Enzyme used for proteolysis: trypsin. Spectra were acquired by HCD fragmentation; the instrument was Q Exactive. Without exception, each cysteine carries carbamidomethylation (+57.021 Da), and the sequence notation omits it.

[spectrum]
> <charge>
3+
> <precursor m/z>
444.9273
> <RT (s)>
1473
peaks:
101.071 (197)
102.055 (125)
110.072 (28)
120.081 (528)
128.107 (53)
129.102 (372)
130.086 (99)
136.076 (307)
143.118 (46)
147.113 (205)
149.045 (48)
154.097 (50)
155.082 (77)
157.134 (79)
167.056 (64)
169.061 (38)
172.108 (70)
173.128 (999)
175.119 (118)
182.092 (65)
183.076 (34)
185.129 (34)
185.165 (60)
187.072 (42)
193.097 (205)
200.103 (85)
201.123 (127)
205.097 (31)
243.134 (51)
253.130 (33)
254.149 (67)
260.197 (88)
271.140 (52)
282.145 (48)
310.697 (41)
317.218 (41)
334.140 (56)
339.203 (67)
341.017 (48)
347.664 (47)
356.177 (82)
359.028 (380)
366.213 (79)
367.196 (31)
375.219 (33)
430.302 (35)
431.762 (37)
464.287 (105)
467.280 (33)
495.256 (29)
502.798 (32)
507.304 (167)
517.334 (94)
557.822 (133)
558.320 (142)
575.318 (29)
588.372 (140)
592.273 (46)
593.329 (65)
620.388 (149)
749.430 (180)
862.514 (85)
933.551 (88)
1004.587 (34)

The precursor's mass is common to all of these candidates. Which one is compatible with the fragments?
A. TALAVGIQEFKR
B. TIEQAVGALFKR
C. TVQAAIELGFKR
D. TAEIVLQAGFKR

Candidate C. Matched b and y ions by option: 1 for A, 1 for B, 13 for C and 2 for D.

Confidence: 99%
Explained peaks: 101.071 is imm(Q) | 102.055 is imm(E) | 120.081 is imm(F) | 157.134 is AI-CO internal | 172.108 is QA-CO internal | 173.128 is a2 | 175.119 is y1 | 185.129 is AI internal | 200.103 is QA internal | 201.123 is b2 | 205.097 is GF internal | 243.134 is IE internal | 271.140 is QAA internal | 310.697 is y5(2+) | 366.213 is y6-H2O(2+) | 375.219 is y6(2+) | 431.762 is y7(2+) | 467.280 is y8(2+) | 502.798 is y9(2+) | 507.304 is y4 | 557.822 is y10-H2O(2+) | 558.320 is y10-H2O(2+) iso1 | 620.388 is y5 | 749.430 is y6 | 862.514 is y7 | 933.551 is y8 | 1004.587 is y9